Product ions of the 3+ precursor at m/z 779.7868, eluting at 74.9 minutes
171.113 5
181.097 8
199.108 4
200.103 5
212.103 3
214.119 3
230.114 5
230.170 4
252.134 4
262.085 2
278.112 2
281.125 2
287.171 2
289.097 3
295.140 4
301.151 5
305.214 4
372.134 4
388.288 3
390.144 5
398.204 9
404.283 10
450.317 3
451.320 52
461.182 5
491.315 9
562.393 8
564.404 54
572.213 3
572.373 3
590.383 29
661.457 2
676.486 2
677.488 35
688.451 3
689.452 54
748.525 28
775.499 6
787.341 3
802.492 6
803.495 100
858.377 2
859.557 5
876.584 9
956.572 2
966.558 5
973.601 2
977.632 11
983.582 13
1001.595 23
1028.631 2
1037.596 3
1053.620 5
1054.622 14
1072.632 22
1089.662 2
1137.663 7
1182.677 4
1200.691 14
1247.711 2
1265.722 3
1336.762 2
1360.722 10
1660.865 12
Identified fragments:
y1+ +K(tmtpro)	451.32
y2+ +L	564.40
y3+ +L	677.49
y4+ +A	748.53
y5+ +Q	876.58
y6+ +T	977.63
y7+ +C(cam)	1137.66
y8+ +Q	1265.72
y9+ +A	1336.76
b1+ +(tmtpro)-V	404.28
b2+ +S	491.32
b3+ +V	590.38
b4+ +V	689.45
b5+ +N	803.50
b7+ +PT	1001.60
b8+ +A	1072.63
b9+ +Q	1200.69
b10+ +C(cam)	1360.72
b13+ +TQA	1660.87
y5-NH3+	859.56
y8-H2O+	1247.71
b3-H2O+	572.37
b7-H2O+	983.58
b8-H2O+	1054.62
b9-H2O+	1182.68
a3+	562.39
a4+	661.46
a5+	775.50
a7+	973.60
PT-CO internal	171.11
PT-H2O internal	181.10
PT internal	199.11
AQ internal	200.10
NP internal	212.10
VN internal	214.12
TQ internal	230.11
C(cam)T internal	262.09
QC(cam) internal	289.10
TAQ internal	301.15
QC(cam)T-H2O internal	372.13
QC(cam)T internal	390.14
PTAQ internal	398.20
TAQC(cam) internal	461.18
cleaved tag	305.21
Candidates, best first:
1. (tmtpro)-VSVVNPTAQC(cam)TQALLK(tmtpro) (prob. 99%)
Formula: C90[13C]14H179N23[15N]4O30S
Calculated mass: 2336.3383 Da
Share of listed intensity explained: 90%
Species: Rattus norvegicus

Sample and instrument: Sample from Rattus norvegicus. Experimental condition: material: hippocampus; time: young adult (8 weeks old at start); tmt mix: ethanol gavage and water gavage rats; fraction: 14. Proteins were cut into peptides with trypsin. Acquired on Q Exactive HF.